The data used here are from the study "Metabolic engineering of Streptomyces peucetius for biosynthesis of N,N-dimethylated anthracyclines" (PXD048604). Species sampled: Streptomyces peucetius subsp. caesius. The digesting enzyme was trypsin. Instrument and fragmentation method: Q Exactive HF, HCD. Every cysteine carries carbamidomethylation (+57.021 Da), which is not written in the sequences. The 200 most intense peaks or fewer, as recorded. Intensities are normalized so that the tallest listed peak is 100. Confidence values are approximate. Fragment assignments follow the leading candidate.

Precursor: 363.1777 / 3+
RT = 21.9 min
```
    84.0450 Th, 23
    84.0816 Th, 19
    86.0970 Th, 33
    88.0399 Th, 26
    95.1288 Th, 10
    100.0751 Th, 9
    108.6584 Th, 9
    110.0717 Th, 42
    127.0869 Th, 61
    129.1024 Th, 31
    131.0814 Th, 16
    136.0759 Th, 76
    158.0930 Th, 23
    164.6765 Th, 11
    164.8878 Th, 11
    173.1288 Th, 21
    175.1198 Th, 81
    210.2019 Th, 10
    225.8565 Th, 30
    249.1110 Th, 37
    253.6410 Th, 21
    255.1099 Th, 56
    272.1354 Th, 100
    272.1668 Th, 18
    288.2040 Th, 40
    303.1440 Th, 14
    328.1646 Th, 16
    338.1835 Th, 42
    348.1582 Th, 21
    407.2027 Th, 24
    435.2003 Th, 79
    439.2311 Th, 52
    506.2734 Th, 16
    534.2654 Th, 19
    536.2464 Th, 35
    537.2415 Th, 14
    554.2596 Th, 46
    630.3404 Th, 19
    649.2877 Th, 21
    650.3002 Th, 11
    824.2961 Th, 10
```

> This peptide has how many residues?
8 residues long.

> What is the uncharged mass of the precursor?
1086.511 Da, the result of (m/z minus 1.00728) times 3.

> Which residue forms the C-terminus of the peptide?
That is arginine (R).

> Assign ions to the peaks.
m/z 88.04: a1
m/z 136.08: Y immonium
m/z 158.09: y1-17
m/z 175.12: y1
m/z 255.11: b2-17
m/z 272.14: b2
m/z 338.18: y2
m/z 407.20: a3
m/z 435.20: b3
m/z 439.23: y3
m/z 506.27: a4
m/z 534.27: b4
m/z 536.25: y4-18
m/z 554.26: y4
m/z 649.29: b5

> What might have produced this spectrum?
1. DRYVDTYR, probability 0.99